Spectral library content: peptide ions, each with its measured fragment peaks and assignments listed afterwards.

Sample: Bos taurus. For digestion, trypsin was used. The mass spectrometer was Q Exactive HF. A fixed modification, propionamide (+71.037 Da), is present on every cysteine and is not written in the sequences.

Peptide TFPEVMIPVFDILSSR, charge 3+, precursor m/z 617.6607
1033.569, 1000 "y9"
837.445, 937 "y7"
221.128, 935 "a2"
326.170, 801 "internal PEV"
462.265, 722 "y4"
690.379, 709 "y6"
575.352, 674 "y5"
169.134, 583 "internal PV-CO"
349.183, 443 "y3"
570.295, 436 "internal PEVMI"
457.213, 429 "b4-H2O"
459.222, 412 "internal PVFD"
175.119, 394 "y1"
227.103, 313 "internal PE"
303.571, 301
263.102, 297 "internal FD"
197.128, 291 "internal PV"
249.124, 291 "b2"
517.289, 240 "y9++"
576.345, 239
572.307, 234 "internal PVFDI"
705.325, 234 "b6"
376.184, 209 "internal FDI"
687.314, 201 "b6-H2O"
212.165, 195
801.411, 193
136.076, 167
936.512, 165 "y8"
647.727, 161
1587.241, 161
820.455, 151
291.788, 147
188.941, 145
136.441, 138
213.654, 134
211.108, 131
Confidence: confident, 99%

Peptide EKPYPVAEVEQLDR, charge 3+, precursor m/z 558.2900
660.330, 1000 "y5"
120.081, 712
129.102, 676
175.119, 631 "y1"
759.398, 611 "y6"
173.129, 596
531.289, 524 "y4"
299.172, 504
818.414, 482
136.076, 418 "imm. Y"
959.468, 408 "y8"
201.124, 392
888.448, 354 "y7"
212.968, 313
403.232, 265 "y3"
147.113, 252
589.310, 248
588.811, 233
914.460, 229 "b8"
130.087, 222
158.093, 218 "y1-NH3"
201.087, 212
705.332, 208
642.328, 204 "y5-H2O"
290.146, 197 "y2"
143.118, 195
169.133, 184
294.161, 184
159.092, 179
186.087, 175
240.133, 174 "b2-H2O"
233.127, 158
308.162, 155 "b5++"
696.370, 146 "b6-H2O"
229.118, 141
272.171, 141
514.265, 141 "y4-NH3"
197.129, 134
129.066, 131
548.241, 129
183.112, 128
212.148, 128
260.197, 122
187.145, 122
226.118, 118
528.281, 118 "internal PYPVA"
261.124, 116
767.399, 113 "b7-H2O"
619.836, 113
331.236, 112
240.100, 110
267.148, 109
325.228, 108
458.236, 108
130.097, 107
211.144, 106
525.307, 106
185.165, 103
1095.723, 99
625.306, 97
183.148, 93
234.146, 88
173.092, 86
195.291, 83
261.156, 81
Confidence: confident, 99%